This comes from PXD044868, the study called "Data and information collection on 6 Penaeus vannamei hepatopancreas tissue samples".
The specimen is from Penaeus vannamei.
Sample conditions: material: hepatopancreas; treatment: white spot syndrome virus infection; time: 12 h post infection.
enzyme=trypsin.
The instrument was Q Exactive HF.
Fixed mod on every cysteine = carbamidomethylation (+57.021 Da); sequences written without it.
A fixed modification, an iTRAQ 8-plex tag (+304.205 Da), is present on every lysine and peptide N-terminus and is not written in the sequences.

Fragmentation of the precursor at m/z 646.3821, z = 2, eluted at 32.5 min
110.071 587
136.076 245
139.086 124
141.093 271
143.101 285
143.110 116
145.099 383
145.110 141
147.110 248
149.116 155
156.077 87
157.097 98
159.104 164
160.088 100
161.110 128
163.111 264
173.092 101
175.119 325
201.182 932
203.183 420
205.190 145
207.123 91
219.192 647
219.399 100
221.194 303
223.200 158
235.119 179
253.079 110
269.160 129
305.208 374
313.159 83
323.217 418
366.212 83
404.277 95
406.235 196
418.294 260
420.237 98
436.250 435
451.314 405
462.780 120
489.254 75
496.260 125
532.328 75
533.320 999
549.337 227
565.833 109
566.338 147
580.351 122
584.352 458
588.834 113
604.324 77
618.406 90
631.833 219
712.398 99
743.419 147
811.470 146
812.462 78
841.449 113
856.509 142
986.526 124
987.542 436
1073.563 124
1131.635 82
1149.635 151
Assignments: none
Best match: none found
Neutral mass: 1290.750 Da